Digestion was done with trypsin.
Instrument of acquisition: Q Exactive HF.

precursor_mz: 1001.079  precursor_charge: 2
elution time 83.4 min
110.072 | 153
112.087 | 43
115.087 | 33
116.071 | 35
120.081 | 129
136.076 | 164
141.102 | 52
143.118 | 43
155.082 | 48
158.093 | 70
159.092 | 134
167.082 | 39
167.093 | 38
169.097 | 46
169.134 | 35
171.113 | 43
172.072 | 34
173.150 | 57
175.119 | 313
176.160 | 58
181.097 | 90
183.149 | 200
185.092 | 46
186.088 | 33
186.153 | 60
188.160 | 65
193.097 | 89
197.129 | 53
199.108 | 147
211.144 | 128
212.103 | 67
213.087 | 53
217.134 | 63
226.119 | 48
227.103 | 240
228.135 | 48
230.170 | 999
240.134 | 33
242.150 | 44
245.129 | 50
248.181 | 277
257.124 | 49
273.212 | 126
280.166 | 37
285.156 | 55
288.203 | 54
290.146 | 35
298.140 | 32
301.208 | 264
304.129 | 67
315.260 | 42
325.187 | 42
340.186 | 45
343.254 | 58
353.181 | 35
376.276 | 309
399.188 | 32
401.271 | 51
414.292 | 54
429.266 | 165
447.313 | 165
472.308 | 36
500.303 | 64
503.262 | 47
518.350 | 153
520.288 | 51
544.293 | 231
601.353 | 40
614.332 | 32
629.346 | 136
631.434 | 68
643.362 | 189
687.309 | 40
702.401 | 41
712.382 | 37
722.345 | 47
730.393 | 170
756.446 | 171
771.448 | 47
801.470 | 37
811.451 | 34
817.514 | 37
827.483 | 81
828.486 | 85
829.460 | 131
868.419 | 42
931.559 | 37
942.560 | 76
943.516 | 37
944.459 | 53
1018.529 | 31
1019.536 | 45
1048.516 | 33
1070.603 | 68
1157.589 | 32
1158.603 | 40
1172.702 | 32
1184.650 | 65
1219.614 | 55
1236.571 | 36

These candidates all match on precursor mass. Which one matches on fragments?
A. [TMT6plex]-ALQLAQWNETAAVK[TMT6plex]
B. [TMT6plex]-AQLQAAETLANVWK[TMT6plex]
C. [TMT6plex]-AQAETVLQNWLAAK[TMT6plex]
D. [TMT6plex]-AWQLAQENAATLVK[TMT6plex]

Candidate C.

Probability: 0.99
Fragment matches:
159.09 → imm. W
230.17 → tag ion
273.21 → a1
301.21 → b1
376.28 → y1
401.27 → a2
429.27 → b2
447.31 → y2
472.31 → a3
500.30 → b3
518.35 → y3
601.35 → a4
629.35 → b4
631.43 → y4
702.40 → a5
712.38 → b5-H2O
730.39 → b5
801.47 → a6
811.45 → b6-H2O
817.51 → y5
829.46 → b6
931.56 → y6
1070.60 → b8
1172.70 → y8
1184.65 → b9